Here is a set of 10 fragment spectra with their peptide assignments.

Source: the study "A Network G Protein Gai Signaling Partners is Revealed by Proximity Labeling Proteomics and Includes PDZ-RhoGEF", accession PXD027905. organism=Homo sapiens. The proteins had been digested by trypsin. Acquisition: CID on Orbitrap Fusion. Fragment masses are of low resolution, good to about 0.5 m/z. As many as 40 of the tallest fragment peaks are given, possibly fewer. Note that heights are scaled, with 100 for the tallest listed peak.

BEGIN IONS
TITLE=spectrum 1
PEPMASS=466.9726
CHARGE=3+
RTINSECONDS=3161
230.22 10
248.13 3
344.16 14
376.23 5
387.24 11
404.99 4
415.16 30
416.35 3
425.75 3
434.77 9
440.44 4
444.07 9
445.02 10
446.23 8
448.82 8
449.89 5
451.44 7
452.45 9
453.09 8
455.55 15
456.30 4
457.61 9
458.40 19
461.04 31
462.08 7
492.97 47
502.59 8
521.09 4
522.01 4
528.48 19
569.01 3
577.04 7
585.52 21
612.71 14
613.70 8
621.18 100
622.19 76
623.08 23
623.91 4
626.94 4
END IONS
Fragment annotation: b1 344.16; y1 376.23; a2 387.24; b2 415.16; b2 iso1 416.35; precursor-H2O³⁺ 461.04; y5²⁺ 492.97; y6²⁺ 528.48
Best match: (+229.16)-NAPPGK(+229.16)K(+229.16) (0.95)
Modified residues: a TMT 6/10/11-plex tag on the N-terminus, a TMT 6/10/11-plex tag on K6 and a TMT 6/10/11-plex tag on K7
Explained intensity: 27%
Protein's organism: Homo sapiens

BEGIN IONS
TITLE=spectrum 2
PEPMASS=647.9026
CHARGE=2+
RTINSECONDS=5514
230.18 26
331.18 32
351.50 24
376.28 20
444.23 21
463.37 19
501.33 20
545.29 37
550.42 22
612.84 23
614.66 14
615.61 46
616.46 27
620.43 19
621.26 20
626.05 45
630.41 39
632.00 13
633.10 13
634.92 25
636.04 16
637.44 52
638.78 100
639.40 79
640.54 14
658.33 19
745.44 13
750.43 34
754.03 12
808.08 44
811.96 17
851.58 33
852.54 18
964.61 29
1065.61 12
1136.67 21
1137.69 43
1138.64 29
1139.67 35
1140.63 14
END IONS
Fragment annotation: b1 331.18; y1 376.28; b2 444.23; y2 463.37; b3 545.29; y3 550.42; y4-NH3 620.43; y4 637.44; precursor-H2O²⁺ 638.78; b4 658.33; b5 745.44; y5 750.43; y6 851.58; y6 iso1 852.54; y7 964.61
Best match: (+229.16)-TLTLSSSK(+229.16) (0.99)
Modified residues: a TMT 6/10/11-plex tag on the N-terminus and a TMT 6/10/11-plex tag on K8
Explained intensity: 41%
Protein's organism: Homo sapiens

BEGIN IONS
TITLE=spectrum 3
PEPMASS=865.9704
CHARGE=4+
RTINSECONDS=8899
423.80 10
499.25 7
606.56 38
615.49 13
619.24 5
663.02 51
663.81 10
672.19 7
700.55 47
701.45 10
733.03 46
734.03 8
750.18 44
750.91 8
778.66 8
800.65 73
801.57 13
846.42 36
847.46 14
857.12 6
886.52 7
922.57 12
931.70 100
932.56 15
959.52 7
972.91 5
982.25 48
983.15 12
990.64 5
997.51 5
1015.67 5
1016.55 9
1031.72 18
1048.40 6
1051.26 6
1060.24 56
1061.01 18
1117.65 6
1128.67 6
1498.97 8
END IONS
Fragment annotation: y7²⁺ 423.80; b9²⁺ 615.49; b11²⁺ 700.55; y13²⁺ 733.03; b12²⁺ 750.18; b13²⁺ 800.65; y7 846.42; y7 iso1 847.46; b6 886.52; y17-H2O²⁺ 922.57; y17²⁺ 931.70; y8 959.52; y18-H2O²⁺ 972.91; y18²⁺ 982.25; b7-H2O 997.51; b7 1015.67; y19²⁺ 1031.72; y20-H2O²⁺ 1051.26; y20²⁺ 1060.24; b8 1128.67; b12 1498.97
Best match: (+229.16)-LLTDTLELTLGVTPEGNPPPTLLPSQETER (0.90)
Modified residues: a TMT 6/10/11-plex tag on the N-terminus
Explained intensity: 70%
Protein's organism: Homo sapiens

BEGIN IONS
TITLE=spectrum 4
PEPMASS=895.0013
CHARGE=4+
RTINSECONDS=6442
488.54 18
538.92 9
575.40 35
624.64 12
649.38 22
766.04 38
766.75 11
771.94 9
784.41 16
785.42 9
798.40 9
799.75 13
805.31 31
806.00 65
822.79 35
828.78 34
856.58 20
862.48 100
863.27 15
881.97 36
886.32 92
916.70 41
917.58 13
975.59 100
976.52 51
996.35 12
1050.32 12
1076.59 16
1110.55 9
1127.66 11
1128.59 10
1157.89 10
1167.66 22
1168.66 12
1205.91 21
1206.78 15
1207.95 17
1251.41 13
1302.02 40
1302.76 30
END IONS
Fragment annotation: y7²⁺ 488.54; y8²⁺ 538.92; y4 649.38; y18³⁺ 771.94; b7 784.41; b7 iso1 785.42; b16²⁺ 916.70; y7 975.59; y7 iso1 976.52; b19²⁺ 1050.32; y8 1076.59; b11 1110.55; b12 1167.66; b12 iso1 1168.66; y19²⁺ 1205.91; b22²⁺ 1207.95; b23²⁺ 1251.41; b24²⁺ 1302.02
Best match: (+229.16)-GSAPAGNPGATGPPLK(+229.16)PAVTLTSTPTQGESK(+229.16) (0.90)
Modified residues: a TMT 6/10/11-plex tag on the N-terminus, a TMT 6/10/11-plex tag on K16 and a TMT 6/10/11-plex tag on K31
Explained intensity: 40%
Protein's organism: Homo sapiens

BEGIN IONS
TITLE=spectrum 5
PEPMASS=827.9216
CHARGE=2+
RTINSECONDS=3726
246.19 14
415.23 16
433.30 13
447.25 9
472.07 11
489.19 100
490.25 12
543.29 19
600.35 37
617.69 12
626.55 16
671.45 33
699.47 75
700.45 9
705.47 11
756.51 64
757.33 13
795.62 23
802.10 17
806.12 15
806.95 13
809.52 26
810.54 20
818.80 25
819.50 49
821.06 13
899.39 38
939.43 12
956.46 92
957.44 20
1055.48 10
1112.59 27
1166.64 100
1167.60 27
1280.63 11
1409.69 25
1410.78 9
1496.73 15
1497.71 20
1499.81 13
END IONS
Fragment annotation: y2 246.19; b2 415.23; y4 489.19; y4 iso1 490.25; b3 543.29; b4 600.35; a5 671.45; b5 699.47; b5 iso1 700.45; y6 705.47; b6 756.51; b6 iso1 757.33; precursor-H2O²⁺ 818.80; y8 899.39; y9-NH3 939.43; y9 956.46; y9 iso1 957.44; y10 1055.48; y11 1112.59; b10 1166.64; b10 iso1 1167.60; b11 1280.63; b12 1409.69; b12 iso1 1410.78
Best match: (+229.16)-GQQGVGPPTDNEAR (0.99)
Modified residues: a TMT 6/10/11-plex tag on the N-terminus
Explained intensity: 74%
Protein's organism: Homo sapiens

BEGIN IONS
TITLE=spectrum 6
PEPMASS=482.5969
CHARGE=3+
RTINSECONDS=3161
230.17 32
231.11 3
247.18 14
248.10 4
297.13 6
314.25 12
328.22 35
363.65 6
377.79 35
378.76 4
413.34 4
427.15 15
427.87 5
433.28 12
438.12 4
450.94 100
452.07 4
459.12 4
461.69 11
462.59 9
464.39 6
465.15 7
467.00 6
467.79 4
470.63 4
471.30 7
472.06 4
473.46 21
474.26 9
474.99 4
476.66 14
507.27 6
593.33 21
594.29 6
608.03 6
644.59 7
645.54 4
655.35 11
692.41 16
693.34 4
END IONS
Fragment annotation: y3²⁺ 297.13; b4²⁺ 328.22; b5²⁺ 377.79; b6²⁺ 427.15; y2 433.28; precursor-H2O³⁺ 476.66; b7²⁺ 507.27; y3 593.33; y3 iso1 594.29; b4 655.35; y4 692.41; y4 iso1 693.34
Best match: (+229.16)-AC(+57.02)GHVVC(+57.02)GK(+229.16) (0.99)
Modified residues: a TMT 6/10/11-plex tag on the N-terminus, carbamidomethylation on C2, carbamidomethylation on C7 and a TMT 6/10/11-plex tag on K9
Explained intensity: 37%
Protein's organism: Homo sapiens

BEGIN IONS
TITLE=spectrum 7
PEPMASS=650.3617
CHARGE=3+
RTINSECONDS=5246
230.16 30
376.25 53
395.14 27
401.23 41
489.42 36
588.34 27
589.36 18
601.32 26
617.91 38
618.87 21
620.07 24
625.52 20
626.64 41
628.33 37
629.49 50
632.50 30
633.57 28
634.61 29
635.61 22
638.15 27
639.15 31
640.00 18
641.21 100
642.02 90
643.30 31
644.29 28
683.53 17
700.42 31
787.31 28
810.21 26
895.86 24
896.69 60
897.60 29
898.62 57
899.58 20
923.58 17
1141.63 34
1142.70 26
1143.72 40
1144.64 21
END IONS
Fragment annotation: y1 376.25; y4²⁺ 395.14; a5 601.32; y8²⁺ 625.52; b11²⁺ or b5 629.49; b6 700.42; b13²⁺ 787.31
Best match: (+229.16)-SGVGVAVTMEPC(+57.02)RK(+229.16) (0.90)
Modified residues: a TMT 6/10/11-plex tag on the N-terminus, carbamidomethylation on C12 and a TMT 6/10/11-plex tag on K14
Explained intensity: 17%
Protein's organism: Homo sapiens

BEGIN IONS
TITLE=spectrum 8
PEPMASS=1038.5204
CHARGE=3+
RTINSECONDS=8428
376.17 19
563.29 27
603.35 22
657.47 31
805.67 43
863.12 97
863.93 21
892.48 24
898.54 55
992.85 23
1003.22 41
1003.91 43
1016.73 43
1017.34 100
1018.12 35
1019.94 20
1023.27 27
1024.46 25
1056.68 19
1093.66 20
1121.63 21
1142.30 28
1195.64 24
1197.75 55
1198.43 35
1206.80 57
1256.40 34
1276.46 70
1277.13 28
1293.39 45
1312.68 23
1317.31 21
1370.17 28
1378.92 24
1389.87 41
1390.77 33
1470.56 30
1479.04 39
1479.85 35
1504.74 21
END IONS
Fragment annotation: y1 376.17; b3 563.29; y3 603.35; b12²⁺ 805.67; b13²⁺ 863.12; b6 892.48; b17²⁺ 1142.30; b18-H2O²⁺ 1197.75; b18²⁺ 1206.80; b19²⁺ 1256.40; y19²⁺ 1276.46; b20²⁺ 1312.68; y9 1389.87; y9 iso1 1390.77; y10 1504.74
Best match: (+229.16)-SMDLSEYIIRGDDEEWNEVLNK(+229.16) (0.90)
Modified residues: a TMT 6/10/11-plex tag on the N-terminus and a TMT 6/10/11-plex tag on K22
Explained intensity: 42%
Protein's organism: Homo sapiens

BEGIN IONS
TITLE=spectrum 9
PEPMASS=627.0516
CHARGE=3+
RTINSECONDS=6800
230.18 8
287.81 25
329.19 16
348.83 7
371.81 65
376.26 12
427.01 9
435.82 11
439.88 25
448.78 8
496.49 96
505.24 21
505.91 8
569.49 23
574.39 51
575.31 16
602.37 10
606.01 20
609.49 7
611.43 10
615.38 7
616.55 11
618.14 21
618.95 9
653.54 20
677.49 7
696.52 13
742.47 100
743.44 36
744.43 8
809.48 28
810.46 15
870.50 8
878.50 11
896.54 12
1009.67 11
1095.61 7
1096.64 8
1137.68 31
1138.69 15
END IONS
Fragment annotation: y3²⁺ 287.81; b4²⁺ 348.83; y5²⁺ 371.81; y1 376.26; y6²⁺ 435.82; b6-H2O²⁺ 439.88; b6²⁺ 448.78; b7-H2O²⁺ 496.49; b7²⁺ 505.24; b8²⁺ 569.49; y3 574.39; y3 iso1 575.31; b9²⁺ 618.14; b10²⁺ 653.54; b4 696.52; y5 742.47; y5 iso1 743.44; b5 809.48; b5 iso1 810.46; y6 870.50; b6-H2O 878.50; b6 896.54; b7 1009.67; b8 1137.68; b8 iso1 1138.69
Best match: (+229.16)-QQPIISLQPAPTK(+229.16) (0.99)
Modified residues: a TMT 6/10/11-plex tag on the N-terminus and a TMT 6/10/11-plex tag on K13
Explained intensity: 83%
Protein's organism: Homo sapiens

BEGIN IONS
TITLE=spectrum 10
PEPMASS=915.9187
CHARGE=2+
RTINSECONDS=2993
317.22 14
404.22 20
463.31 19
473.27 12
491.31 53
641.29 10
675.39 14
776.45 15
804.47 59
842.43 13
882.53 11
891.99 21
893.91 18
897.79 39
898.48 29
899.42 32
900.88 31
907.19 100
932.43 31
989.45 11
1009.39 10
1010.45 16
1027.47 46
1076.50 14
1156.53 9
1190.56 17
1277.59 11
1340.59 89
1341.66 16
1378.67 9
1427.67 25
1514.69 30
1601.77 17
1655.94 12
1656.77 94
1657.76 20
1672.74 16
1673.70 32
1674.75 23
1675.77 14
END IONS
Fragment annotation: b1 317.22; b2 404.22; a3 463.31; b3-H2O 473.27; b3 491.31; y5 641.29; b5 675.39; a6 776.45; b6 804.47; y7 842.43; y8 899.42; precursor-H2O²⁺ 907.19; b7 932.43; b8 989.45; y9-H2O 1009.39; y9-NH3 1010.45; y9 1027.47; b9 1076.50; y10 1156.53; b10 1190.56; b11 1277.59; y12 1340.59; y12 iso1 1341.66; b12 1378.67; y13 1427.67; y14 1514.69; b14 1656.77; b14 iso1 1657.76
Best match: (+229.16)-SSSPSEQGSNSTYDR (0.99)
Modified residues: a TMT 6/10/11-plex tag on the N-terminus
Explained intensity: 75%
Protein's organism: Homo sapiens